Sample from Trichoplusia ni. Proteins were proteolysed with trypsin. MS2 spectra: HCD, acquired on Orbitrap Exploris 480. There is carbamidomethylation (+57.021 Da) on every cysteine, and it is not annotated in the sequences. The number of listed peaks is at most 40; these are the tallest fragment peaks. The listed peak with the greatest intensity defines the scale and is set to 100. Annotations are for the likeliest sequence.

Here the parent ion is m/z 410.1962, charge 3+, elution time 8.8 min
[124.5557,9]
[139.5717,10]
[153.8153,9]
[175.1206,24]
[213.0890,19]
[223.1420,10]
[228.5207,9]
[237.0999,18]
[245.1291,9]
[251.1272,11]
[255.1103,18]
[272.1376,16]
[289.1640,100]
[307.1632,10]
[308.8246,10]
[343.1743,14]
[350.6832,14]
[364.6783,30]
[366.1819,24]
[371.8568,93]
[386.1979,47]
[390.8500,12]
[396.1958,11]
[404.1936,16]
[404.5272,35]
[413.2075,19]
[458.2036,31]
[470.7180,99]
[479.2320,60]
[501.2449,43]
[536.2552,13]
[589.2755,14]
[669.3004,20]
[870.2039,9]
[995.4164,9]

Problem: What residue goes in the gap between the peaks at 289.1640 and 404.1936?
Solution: The gap comes to 115.0296. The residue that fits is aspartate (D), residue mass 115.0269.

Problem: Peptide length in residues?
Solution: Residue count: 10.

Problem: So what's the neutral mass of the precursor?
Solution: Computed: 1227.567 Da. Method: (m/z − 1.00728) × 3.

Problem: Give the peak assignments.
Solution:
y1	175.1206
y2	289.1640
y3	404.1936
y4	501.2449
y4^2+	251.1272
y6^2+	386.1979
y8^2+	479.2320
y9^3+	371.8568
b2	272.1376
b4	458.2036
b6^2+	364.6783
b7^2+	413.2075
b8^2+	470.7180
b2-NH3	255.1103
p-NH3^3+	404.5272
internal-PD	213.0890
internal-RGE	343.1743

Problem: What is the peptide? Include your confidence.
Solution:
1. DRGENRPDNR [near certain, 99%]